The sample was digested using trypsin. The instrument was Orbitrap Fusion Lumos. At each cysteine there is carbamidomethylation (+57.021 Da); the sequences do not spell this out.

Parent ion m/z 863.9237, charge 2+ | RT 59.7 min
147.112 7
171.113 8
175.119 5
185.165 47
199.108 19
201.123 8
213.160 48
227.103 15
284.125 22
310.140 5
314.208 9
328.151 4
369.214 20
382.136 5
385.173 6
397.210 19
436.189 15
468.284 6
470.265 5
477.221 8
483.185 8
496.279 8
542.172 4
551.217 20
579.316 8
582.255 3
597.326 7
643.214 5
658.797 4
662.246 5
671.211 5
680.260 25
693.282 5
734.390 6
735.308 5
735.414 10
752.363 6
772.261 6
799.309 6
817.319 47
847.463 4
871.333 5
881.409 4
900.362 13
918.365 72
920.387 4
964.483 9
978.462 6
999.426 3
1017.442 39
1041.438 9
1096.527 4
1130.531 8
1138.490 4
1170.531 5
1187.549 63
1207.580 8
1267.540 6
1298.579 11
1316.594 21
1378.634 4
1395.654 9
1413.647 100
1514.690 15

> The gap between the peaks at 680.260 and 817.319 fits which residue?
Measured gap 137.059 versus residue mass 137.059: a match to histidine (H).

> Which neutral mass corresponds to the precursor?
A neutral mass of 1725.833 Da follows from (m/z − 1.00728) × 2.

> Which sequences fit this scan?
- IVTPEGLVTHEDCEK, probability 99%

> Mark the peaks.
147.112 = y(1), 171.113 = int GL, 185.165 = a(2), 199.108 = int TP, 201.123 = int VT, 213.160 = b(2), 227.103 = int PE, 284.125 = int PEG, 310.140 = int TPE-H2O, 314.208 = b(3), 328.151 = int TPE, 382.136 = int HED, 385.173 = int TPEG, 397.210 = int PEGL, 436.189 = y(3), 483.185 = int THED, 496.279 = int PEGLV, 542.172 = int HEDC, 551.217 = y(4), 579.316 = b(6)-H2O, 597.326 = b(6), 658.797 = y(11)²⁺, 662.246 = y(5)-H2O, 680.260 = y(5), 799.309 = y(6)-H2O, 817.319 = y(6), 900.362 = y(7)-H2O, 918.365 = y(7), 999.426 = y(8)-H2O, 1017.442 = y(8), 1130.531 = y(9), 1170.531 = y(10)-NH3, 1187.549 = y(10), 1298.579 = y(11)-H2O, 1316.594 = y(11), 1395.654 = y(12)-H2O, 1413.647 = y(12), 1514.690 = y(13)

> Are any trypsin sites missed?
Zero missed sites.

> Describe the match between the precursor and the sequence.
Referenced to the computed m/z of 863.9195, the error is +4.9 ppm.